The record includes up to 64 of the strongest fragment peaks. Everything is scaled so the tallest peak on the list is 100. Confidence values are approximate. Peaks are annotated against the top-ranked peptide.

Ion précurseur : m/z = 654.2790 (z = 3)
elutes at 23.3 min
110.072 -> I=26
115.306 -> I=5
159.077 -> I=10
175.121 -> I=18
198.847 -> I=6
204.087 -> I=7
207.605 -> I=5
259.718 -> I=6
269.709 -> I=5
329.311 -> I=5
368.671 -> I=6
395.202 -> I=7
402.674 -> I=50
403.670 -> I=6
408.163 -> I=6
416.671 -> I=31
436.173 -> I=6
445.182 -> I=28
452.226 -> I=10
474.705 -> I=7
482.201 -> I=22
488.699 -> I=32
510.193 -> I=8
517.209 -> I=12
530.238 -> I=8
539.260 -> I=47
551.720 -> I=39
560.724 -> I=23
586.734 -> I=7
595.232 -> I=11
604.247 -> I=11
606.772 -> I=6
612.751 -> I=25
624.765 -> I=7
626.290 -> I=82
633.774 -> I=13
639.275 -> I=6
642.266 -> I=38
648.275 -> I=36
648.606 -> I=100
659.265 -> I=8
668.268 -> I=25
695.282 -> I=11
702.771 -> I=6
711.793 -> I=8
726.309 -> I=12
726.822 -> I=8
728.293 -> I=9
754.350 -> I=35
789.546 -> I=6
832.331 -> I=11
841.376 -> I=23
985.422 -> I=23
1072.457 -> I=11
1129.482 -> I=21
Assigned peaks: y1 +R = 175.121, y3 +YG = 395.202, y4 +G = 452.226, y5 +S = 539.260, y6 +S = 626.290, y7 +Q = 754.350, y8 +S = 841.376, y10 +GS = 985.422, y11 +S = 1072.457, y12 +G = 1129.482, y13^2+ +H = 633.774, y15^2+ +GQ = 726.309, b5 = 510.193, b7 +GQ = 695.282, b8 +H = 832.331, b8^2+ = 416.671, b9^2+ +G = 445.182, b10^2+ +S = 488.699, b11^2+ +G = 517.209, b12^2+ +S = 560.724, b13^2+ +S = 604.247, b14^2+ +Q = 668.268, b15^2+ +S = 711.793, y7-H2O^2+ = 368.671, y13-H2O^2+ = 624.765, b8-NH3^2+ = 408.163, b9-H2O^2+ = 436.173, b12-H2O^2+ = 551.720, b13-H2O^2+ = 595.232, b14-H2O^2+ = 659.265, b15-H2O^2+ = 702.771, a5 = 482.201, precursor-H2O^3+ = 648.275, precursor-NH3^3+ = 648.606, imm(H) = 110.072
Best candidate: [Gln->pyro-Glu]-QSSSHGQHGSGSSQSSGYGR
Estimated confidence: 0.99
Mass error: +4.9 ppm
Organism: Homo sapiens
Observed mass: 1959.815 Da

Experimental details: The sample was obtained from Homo sapiens. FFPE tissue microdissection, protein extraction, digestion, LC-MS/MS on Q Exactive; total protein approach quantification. Conditions of this sample: material: colorectal tissue, microdissected cells (FFPE); clinical group: cancer. Fragmentation used: HCD.